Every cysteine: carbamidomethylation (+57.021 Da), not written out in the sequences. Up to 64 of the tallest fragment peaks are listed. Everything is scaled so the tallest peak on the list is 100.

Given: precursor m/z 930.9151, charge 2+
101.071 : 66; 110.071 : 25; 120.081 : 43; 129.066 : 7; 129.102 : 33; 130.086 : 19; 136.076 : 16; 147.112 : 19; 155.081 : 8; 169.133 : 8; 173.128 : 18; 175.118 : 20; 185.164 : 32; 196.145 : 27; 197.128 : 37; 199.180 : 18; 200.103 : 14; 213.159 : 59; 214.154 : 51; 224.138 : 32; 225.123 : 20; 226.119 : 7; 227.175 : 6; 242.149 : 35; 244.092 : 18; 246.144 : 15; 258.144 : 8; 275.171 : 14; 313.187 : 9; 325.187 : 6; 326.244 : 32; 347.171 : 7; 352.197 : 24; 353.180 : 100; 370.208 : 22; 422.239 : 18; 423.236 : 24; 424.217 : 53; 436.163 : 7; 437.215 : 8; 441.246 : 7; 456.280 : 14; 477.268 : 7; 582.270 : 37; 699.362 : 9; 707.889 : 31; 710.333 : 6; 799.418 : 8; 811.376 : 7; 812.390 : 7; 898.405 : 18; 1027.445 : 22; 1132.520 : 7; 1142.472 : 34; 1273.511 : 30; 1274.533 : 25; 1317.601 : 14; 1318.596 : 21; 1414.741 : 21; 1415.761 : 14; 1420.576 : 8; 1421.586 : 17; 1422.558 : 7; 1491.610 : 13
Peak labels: b3-NH3 353.180 | a1 101.071 | b4-NH3 424.217 | a2 214.154 | Imm-F 120.081 | y4 582.270 | b2 242.149 | y9 1142.472 | y1-H2O 129.102 | b2-H2O 224.138 | y10 1273.511 | b4-H2O 423.236 | b3-H2O 352.197 | b3 370.208 | y8 1027.445 | b2-NH3 225.123 | y1-NH3 130.086 | y1 147.112 | y7 898.405 | y3 422.239 | b12-H2O 1421.586 | int. QA 200.103 | y2 275.171 | y12 1491.610 | int. LQA 313.187 | y11 1420.576 | y2-NH3 258.144 | y6 811.376 | int. QCF 436.163 | int. QAF 347.171 | b12-NH3 1422.558 | b4 441.246 | y5 710.333
Peptide: QLQAFMDESTQCFQK
Conf.: confident, 99%
Mods: only the fixed ones; Molecular formula: C79H121N21O27S2; Monoisotopic mass: 1859.8182 Da; Explained intensity: 60%; Backbone bonds with an ion: 13 of 14; Protein: Kinetochore-associated protein DSN1 homolog (DSN1, Q9H410); Position in protein: 301-315; Observed mass: 1859.816 Da; Order not shown by the fragments: Q1-L2

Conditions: The sample originates from Homo sapiens. Experimental condition: run type: fraction series; strain: HCCLM3; material: cells; health: hepatocellular carcinoma; method: Q Exactive, data-dependent LC-MS/MS. For these spectra the fragmentation method was HCD.